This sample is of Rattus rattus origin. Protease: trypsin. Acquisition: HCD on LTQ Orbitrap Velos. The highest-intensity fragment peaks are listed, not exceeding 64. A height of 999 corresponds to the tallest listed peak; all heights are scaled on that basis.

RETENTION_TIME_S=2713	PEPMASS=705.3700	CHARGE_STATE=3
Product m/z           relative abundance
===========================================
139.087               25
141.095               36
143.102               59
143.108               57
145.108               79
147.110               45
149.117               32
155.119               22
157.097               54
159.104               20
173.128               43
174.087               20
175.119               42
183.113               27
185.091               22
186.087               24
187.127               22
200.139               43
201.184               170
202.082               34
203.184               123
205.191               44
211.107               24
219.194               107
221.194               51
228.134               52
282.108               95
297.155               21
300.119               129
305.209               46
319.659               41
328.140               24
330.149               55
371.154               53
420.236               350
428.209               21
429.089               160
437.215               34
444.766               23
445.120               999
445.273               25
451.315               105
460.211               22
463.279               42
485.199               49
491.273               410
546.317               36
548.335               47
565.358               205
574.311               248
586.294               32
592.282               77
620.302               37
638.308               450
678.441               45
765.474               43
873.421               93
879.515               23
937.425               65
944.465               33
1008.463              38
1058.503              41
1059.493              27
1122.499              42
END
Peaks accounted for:
mz,ion
282.108,int. PSD-H2O
300.119,int. PSD
305.209,intact tag
371.154,int. PSDA
420.236,b(1)
451.315,y(1)
463.279,a(2)
485.199,int. PSDAN
491.273,b(2)
548.335,y(2)-NH3
565.358,y(2)
574.311,b(3)-CH4SO
620.302,b(3)-H2O
638.308,b(3)
678.441,y(3)
765.474,y(4)
873.421,b(6)-CH4SO
879.515,y(5)
937.425,b(6)
944.465,b(7)-CH4SO
1008.463,b(7)
1058.503,b(8)-CH4SO
1059.493,b(8)-CH4SO 13C
1122.499,b(8)
Peptide: (itraq8)-DAM(ox)PSDANLNSINK(itraq8) [confident, 99%]
Modified residues: an iTRAQ 8-plex tag on the N-terminus, oxidation on M3 and an iTRAQ 8-plex tag on K14
Molecular formula: C74[13C]14H148N24[15N]2O31S
Calculated monoisotopic mass: 2113.0935 Da
Mass error: -2.5 ppm
Cleavages seen: 11 of 13
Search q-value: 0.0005
Observed mass: 2113.088 Da